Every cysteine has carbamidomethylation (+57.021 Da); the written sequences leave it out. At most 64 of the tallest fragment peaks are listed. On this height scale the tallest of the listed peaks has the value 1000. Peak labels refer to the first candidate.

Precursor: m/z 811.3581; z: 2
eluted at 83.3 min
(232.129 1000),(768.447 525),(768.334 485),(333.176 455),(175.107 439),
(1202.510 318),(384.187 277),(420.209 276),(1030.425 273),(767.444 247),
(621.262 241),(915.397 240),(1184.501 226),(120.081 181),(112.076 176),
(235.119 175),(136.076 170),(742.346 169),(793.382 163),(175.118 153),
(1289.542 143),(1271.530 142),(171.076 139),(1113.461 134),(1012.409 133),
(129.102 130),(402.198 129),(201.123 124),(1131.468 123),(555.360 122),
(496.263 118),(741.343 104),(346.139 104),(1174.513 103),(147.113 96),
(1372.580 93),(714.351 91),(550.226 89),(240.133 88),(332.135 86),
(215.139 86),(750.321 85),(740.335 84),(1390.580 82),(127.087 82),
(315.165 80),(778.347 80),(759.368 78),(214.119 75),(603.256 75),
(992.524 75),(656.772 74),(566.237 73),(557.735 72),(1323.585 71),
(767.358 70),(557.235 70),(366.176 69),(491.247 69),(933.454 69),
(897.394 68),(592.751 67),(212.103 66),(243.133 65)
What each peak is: none made
Proposed sequence: none found

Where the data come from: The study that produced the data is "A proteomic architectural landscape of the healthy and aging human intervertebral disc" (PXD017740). Organism of origin: Homo sapiens. Sample conditions: material: intervertebral disc; extract: 4M guanidine hydrochloride extract, tryptic peptides; fraction: high pH reversed-phase fraction 2. Protease: trypsin. Recorded with HCD fragmentation (instrument: Orbitrap Fusion Lumos).